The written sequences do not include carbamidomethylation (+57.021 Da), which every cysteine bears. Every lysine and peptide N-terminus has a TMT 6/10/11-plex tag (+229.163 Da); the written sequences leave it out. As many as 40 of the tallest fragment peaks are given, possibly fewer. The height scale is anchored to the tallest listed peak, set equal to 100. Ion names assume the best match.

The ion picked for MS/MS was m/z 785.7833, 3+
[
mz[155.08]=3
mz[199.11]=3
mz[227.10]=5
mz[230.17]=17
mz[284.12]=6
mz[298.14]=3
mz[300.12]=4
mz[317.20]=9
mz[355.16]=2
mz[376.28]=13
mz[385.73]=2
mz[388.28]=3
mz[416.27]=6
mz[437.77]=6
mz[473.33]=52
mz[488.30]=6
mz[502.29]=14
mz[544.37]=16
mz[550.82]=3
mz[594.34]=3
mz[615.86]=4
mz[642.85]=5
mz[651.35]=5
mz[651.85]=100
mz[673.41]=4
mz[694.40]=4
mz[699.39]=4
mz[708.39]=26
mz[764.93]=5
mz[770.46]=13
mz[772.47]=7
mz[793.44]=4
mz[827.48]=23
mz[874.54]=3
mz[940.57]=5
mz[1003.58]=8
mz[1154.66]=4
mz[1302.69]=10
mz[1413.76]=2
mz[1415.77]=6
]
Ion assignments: int GP = 155.08, int EP-CO = 199.11, int EP = 227.10, tag ion = 230.17, int GPE = 284.12, int PEA = 298.14, int PSD = 300.12, b1 = 317.20, int GPEA = 355.16, y1 = 376.28, y5²⁺ = 385.73, b4²⁺ = 437.77, y2 = 473.33, b5²⁺ = 502.29, y3 = 544.37, b6²⁺ = 550.82, b7²⁺ = 594.34, b8-H2O²⁺ = 642.85, b8²⁺ = 651.85, y4 = 673.41, b9-H2O²⁺ = 699.39, b9²⁺ = 708.39, b10²⁺ = 764.93, y5 = 770.46, b11²⁺ = 793.44, y6 = 827.48, b4 = 874.54, y7 = 940.57, b5 = 1003.58, b8 = 1302.69, b9 = 1415.77
ID: SKAEEPSDLIGPEAPK
Probability correct: 99%
Also possible: none found
PTMs: only the fixed ones; Formula: C96[13C]12H178N21[15N]3O33; Calculated monoisotopic mass: 2354.3302 Da; Explained intensity: 90%; Precursor neutral mass: 2354.328 Da; Stretches of unproven order: K2-E4

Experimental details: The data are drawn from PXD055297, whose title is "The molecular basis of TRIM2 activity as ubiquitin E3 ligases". Organisms in this study: Homo sapiens and Mus musculus. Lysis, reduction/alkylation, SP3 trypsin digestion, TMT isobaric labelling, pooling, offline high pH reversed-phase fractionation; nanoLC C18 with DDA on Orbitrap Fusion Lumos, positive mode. Conditions of this sample: method: TMT isobaric labelling, high pH reversed-phase fractionation, nanoLC-MS/MS DDA; fraction: fraction 10. Digestion was done with trypsin. Frag. method: HCD.